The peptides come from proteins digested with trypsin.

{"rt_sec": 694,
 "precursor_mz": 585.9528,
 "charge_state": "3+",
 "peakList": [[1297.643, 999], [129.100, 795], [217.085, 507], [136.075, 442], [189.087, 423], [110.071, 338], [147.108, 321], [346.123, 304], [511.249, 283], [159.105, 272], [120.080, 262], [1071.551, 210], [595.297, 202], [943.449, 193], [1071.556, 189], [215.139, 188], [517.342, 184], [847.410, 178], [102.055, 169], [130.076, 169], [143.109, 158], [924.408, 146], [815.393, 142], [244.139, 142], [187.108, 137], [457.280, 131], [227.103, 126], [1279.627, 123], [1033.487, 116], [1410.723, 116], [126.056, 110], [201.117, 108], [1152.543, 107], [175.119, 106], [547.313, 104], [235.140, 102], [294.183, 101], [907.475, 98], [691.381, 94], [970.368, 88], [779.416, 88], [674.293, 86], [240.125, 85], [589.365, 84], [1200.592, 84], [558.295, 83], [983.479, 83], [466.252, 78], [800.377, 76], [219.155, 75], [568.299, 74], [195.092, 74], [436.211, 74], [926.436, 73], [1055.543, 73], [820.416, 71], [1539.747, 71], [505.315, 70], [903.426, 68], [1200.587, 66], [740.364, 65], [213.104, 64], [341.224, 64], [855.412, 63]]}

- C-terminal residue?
  Lysine, symbol K.

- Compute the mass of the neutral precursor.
  Evaluating 3 × (m/z − 1.00728) gives 1754.837 Da.

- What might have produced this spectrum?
  SEEIPEKQEQYTFK (confident)

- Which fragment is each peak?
  102.055 is immonium E, 120.080 is immonium F, 136.075 is immonium Y, 189.087 is a2, 217.085 is b2, 294.183 is y2, 346.123 is b3, 558.295 is y4, 815.393 is y6, 926.436 is y7-NH3, 943.449 is y7, 1071.551 is y8, 1200.587 is y9, 1279.627 is y10-H2O, 1297.643 is y10, 1410.723 is y11, 1539.747 is y12